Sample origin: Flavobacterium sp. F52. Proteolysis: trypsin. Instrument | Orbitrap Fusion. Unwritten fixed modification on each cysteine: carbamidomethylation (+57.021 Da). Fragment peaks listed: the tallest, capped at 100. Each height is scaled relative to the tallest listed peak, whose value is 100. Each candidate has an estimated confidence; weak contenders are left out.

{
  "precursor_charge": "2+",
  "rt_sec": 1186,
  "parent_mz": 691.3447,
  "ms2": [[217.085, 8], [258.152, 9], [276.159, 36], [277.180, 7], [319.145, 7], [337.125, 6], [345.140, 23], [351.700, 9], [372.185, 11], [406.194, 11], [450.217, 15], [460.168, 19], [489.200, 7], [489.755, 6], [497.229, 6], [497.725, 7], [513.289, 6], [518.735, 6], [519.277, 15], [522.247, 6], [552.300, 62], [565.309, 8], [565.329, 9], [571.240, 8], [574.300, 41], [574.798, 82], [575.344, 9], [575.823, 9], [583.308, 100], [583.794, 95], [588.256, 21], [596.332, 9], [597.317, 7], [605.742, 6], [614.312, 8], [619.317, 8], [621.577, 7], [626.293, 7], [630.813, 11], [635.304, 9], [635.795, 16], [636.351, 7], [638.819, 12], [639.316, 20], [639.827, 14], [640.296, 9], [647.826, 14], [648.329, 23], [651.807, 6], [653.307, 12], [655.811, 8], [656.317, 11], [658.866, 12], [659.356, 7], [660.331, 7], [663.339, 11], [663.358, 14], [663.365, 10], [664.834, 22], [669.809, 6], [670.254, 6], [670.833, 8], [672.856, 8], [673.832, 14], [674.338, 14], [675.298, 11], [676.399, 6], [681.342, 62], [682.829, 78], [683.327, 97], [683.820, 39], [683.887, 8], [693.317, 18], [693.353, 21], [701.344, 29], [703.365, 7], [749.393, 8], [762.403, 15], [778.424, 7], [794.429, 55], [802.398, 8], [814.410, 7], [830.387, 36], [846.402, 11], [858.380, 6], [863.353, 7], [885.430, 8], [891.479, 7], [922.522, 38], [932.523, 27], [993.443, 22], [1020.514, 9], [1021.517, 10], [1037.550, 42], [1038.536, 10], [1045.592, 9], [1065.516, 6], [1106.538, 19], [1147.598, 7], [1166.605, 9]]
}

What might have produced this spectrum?
SEQDKIEYLEK
Chance of being right: 0.99

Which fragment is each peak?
[(583.308, "y9++"), (683.327, "b6-H2O"), (574.798, "y9-NH3++"), (682.829, "prec-NH3++"), (681.342, "y5"), (552.300, "y4"), (794.429, "y6"), (1037.550, "y8"), (574.300, "y9-H2O++"), (922.522, "y7"), (830.387, "b7"), (276.159, "y2"), (701.344, "b6"), (345.140, "b3"), (993.443, "b8"), (588.256, "b5"), (639.316, "y10-NH3++"), (460.168, "b4"), (1106.538, "b9"), (519.277, "y8++"), (647.826, "y10++"), (638.819, "y10-H2O++"), (406.194, "internal IEY"), (372.185, "internal QDK"), (663.339, "y5-H2O"), (1021.517, "y8-NH3 isotope"), (1020.514, "y8-NH3"), (802.398, "a7"), (217.085, "b2"), (571.240, "b5-NH3"), (1147.598, "y9-H2O"), (497.229, "b8++")]

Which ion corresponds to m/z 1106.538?
At m/z 1106.538: b9, corresponding to the first 9 residues (SEQDKIEYL), charge 1+.

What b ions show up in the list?
b2, b3, b4, b5, b6, b7, b8 and b9.

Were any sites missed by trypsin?
The missed-cleavage count is 1, with no cut after K5.